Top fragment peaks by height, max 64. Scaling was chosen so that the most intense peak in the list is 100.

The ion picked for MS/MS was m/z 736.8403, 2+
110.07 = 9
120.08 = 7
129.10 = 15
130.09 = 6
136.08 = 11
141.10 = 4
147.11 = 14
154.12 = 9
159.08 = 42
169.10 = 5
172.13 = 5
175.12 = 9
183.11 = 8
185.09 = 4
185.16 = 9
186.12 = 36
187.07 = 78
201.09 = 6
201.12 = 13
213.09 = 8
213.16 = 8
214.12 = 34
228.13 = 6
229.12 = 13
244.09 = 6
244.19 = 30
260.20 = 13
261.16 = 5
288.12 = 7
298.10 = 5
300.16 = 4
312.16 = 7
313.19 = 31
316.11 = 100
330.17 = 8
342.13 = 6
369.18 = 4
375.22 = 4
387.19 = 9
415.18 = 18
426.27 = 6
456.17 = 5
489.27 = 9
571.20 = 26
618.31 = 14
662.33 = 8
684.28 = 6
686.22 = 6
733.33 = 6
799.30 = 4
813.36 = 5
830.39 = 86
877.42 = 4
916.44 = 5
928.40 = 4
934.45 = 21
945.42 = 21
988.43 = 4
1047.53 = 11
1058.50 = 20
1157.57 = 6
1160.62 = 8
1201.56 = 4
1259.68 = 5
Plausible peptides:
1) DAEVLDPDENDLK (99%)
Share of listed intensity explained: 65%; Measured neutral mass: 1471.666 Da; Stretches of unproven order: D1-A2
Peak identities:
110.07 = 9 <?>
120.08 = 7 <?>
129.10 = 15 <y1-H2O>
130.09 = 6 <y1-NH3>
136.08 = 11 <?>
141.10 = 4 <?>
147.11 = 14 <y1>
154.12 = 9 <?>
159.08 = 42 <a2>
169.10 = 5 <?>
172.13 = 5 <?>
175.12 = 9 <?>
183.11 = 8 <?>
185.09 = 4 <int(DP-CO)>
185.16 = 9 <int(VL-CO)>
186.12 = 36 <?>
187.07 = 78 <b2>
201.09 = 6 <int(AE)>
201.12 = 13 <int(EV-CO)>
213.09 = 8 <int(DP)>
213.16 = 8 <int(VL)>
214.12 = 34 <?>
228.13 = 6 <?>
229.12 = 13 <int(EV)>
244.09 = 6 <int(EN)>
244.19 = 30 <?>
260.20 = 13 <y2>
261.16 = 5 <?>
288.12 = 7 <a3>
298.10 = 5 <b3-H2O>
300.16 = 4 <int(AEV)>
312.16 = 7 <?>
313.19 = 31 <?>
316.11 = 100 <b3>
330.17 = 8 <?>
342.13 = 6 <int(PDE)>
369.18 = 4 <?>
375.22 = 4 <y3>
387.19 = 9 <a4>
415.18 = 18 <b4>
426.27 = 6 <?>
456.17 = 5 <int(PDEN)>
489.27 = 9 <y4>
571.20 = 26 <int(PDEND)>
618.31 = 14 <y5>
662.33 = 8 <?>
684.28 = 6 <int(PDENDL)>
686.22 = 6 <?>
733.33 = 6 <y6>
799.30 = 4 <?>
813.36 = 5 <y7-NH3>
830.39 = 86 <y7>
877.42 = 4 <?>
916.44 = 5 <?>
928.40 = 4 <y8-NH3>
934.45 = 21 <?>
945.42 = 21 <y8>
988.43 = 4 <?>
1047.53 = 11 <?>
1058.50 = 20 <y9>
1157.57 = 6 <y10>
1160.62 = 8 <?>
1201.56 = 4 <?>
1259.68 = 5 <?>

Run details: The study covers Spodoptera frugiperda and Trichoplusia ni. Experimental condition: strain: Sf21; material: cells; extract: tryptic peptides, high pH reversed-phase prefractionated; method: MaxQuant Andromeda peak list, HCD FTMS. The protein sample was treated with trypsin for digestion. Fragment peaks have been charge-reduced to 1+ wherever their charge could be determined.